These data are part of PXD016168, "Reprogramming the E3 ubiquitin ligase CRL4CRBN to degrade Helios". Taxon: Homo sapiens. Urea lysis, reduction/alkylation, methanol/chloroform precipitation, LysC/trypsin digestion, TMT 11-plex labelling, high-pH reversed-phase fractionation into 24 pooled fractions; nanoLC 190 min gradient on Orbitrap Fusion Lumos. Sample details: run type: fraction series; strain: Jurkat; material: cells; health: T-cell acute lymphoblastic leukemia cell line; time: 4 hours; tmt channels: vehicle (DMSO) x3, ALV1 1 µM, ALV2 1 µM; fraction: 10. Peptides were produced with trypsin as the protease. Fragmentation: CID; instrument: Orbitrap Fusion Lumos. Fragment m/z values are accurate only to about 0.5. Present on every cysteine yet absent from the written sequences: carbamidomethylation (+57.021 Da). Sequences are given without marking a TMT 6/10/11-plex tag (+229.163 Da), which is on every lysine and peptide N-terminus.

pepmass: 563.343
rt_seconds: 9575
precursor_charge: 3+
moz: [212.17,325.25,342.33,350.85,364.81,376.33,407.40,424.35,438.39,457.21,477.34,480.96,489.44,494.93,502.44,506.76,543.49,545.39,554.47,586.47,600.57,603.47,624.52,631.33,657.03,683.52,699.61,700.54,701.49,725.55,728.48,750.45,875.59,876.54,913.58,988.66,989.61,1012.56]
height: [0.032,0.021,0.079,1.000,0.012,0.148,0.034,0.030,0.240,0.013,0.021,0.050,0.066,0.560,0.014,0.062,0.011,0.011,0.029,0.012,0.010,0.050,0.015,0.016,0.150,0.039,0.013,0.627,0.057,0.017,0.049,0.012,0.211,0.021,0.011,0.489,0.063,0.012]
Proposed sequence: QLQEFIPNIK
ID confidence: almost certain
Modified residues: only the fixed ones | Share of listed intensity explained: 89% | Cleavages seen: 6 of 9 | Organism: Homo sapiens | Precursor neutral mass: 1687.007 Da | Order not shown by the fragments: Q1-E4
Labelled peaks: 350.85 -> y4^2+ | 700.54 -> y4 | 494.93 -> b6^2+ | 988.66 -> b6 | 438.39 -> b5^2+ | 875.59 -> b5 | 657.03 -> b9^2+ or y9-H2O^2+ | 376.33 -> y1 | 489.44 -> y2 | 989.61 -> b6 iso1 | 701.49 -> y4 iso1 | 603.47 -> y3 | 480.96 -> y6^2+ | 728.48 -> b4 | 683.52 -> y4-NH3 | 407.40 -> y5^2+ | 876.54 -> b5 iso1